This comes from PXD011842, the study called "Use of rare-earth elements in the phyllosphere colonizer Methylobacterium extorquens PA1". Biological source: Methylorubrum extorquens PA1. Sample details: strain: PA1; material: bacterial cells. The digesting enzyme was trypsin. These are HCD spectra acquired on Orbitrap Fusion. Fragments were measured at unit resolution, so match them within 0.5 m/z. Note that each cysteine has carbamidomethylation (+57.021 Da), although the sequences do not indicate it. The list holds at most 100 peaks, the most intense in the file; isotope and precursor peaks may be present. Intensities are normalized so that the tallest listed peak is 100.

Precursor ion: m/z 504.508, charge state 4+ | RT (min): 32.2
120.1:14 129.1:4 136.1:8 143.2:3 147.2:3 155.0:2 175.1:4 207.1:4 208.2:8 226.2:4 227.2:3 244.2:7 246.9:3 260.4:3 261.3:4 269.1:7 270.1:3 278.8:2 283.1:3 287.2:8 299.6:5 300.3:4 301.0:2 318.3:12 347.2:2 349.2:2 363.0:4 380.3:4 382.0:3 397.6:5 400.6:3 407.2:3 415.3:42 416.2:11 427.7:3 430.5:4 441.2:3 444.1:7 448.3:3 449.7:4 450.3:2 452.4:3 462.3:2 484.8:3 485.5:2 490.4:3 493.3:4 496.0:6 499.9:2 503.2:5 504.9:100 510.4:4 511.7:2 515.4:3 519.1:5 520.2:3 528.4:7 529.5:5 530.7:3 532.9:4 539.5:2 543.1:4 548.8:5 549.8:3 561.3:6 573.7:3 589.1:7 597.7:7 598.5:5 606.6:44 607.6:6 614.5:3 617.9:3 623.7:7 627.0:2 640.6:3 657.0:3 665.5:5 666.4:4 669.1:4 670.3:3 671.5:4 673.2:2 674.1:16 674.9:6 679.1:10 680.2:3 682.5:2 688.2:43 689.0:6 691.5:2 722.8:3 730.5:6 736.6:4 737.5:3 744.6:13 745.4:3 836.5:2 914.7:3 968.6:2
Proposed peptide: FSRQPGTGHQDYILPGNK - confident, 99%
Cleavages seen: 9 of 17 | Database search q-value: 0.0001 | Residues whose order the peaks leave open: F1-H9
Fragment matches: 147.2 is y1, 261.3 is y2, 318.3 is y3, 415.3 is y4, 208.2 is y4(2+), 528.4 is y5, 968.6 is b9, 484.8 is b9(2+), 548.8 is b10(2+), 606.6 is b11(2+), 688.2 is b12(2+), 744.6 is b13(2+), 129.1 is y1-H2O, 244.2 is y2-NH3, 510.4 is y5-H2O, 207.1 is a2, 120.1 is F immonium, 136.1 is Y immonium, 416.2 is y4+i